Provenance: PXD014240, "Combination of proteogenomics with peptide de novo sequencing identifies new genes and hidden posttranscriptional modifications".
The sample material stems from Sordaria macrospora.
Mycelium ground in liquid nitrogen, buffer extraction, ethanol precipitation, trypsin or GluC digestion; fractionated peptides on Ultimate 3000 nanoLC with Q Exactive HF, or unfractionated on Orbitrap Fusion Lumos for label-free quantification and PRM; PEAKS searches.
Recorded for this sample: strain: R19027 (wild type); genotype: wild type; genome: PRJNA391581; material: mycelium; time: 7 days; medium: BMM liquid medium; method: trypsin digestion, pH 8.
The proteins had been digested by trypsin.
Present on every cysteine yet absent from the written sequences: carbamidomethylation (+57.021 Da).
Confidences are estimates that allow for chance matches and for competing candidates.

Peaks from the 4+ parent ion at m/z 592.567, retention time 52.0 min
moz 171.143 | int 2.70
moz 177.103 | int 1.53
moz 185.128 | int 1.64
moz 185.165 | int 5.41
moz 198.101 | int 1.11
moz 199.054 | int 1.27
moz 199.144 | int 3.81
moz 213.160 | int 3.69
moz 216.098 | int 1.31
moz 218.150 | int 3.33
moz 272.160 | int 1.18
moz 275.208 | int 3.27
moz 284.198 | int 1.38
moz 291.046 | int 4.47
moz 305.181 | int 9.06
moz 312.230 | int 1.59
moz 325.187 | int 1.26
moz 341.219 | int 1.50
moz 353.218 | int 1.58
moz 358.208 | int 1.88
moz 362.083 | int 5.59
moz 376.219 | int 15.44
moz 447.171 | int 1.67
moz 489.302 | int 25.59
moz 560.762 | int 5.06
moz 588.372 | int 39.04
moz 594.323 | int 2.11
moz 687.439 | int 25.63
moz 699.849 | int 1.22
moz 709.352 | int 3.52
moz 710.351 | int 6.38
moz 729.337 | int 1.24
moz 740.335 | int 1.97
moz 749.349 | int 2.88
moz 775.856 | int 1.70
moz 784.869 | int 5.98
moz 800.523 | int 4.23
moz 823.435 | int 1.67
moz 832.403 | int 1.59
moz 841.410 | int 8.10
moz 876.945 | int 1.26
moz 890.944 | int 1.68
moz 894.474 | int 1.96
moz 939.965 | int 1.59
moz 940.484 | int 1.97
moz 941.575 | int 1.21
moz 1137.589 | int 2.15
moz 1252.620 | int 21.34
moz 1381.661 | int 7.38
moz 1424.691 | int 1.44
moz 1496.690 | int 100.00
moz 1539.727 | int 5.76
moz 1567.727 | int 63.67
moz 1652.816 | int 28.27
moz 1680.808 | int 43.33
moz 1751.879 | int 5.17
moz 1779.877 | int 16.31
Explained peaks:
* 1496.690 = b13
* 1567.727 = b14
* 1680.808 = b15
* 588.372 = y6
* 1652.816 = a15
* 687.439 = y7
* 489.302 = y5
* 1252.620 = b11
* 1779.877 = b16
* 376.219 = y4
* 305.181 = y3
* 1381.661 = b12
* 1539.727 = a14
* 185.165 = internal-LV-CO
* 1751.879 = a16
* 800.523 = y8
* 199.144 = internal-VV
* 213.160 = internal-LV
* 218.150 = y2
* 1137.589 = b10
* 740.335 = b13-NH3++
* 358.208 = y4-H2O
* 775.856 = b14-NH3++
* 185.128 = internal-AL
* 832.403 = b15-NH3++
* 312.230 = internal-LVV
* 284.198 = internal-ALV
* 216.098 = b2
* 272.160 = internal-IAS
Shortlist:
* SQGRLPRPMNDEDALVVIASAK [near certain]
PTMs: none | Chemical formula: C100H171N31O33S | Share of listed intensity explained: 85% | Cleavages seen: 12 of 21 | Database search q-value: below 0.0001 | Source protein: Ubiquitin-activating enzyme E1 1 (SMACR_01774, A0A8S9A3E3) | Protein positions: 321-342 | Protein's organism: Sordaria macrospora | Order not fixed by the main ion series: S1-Q2, G3-N10, A21-K22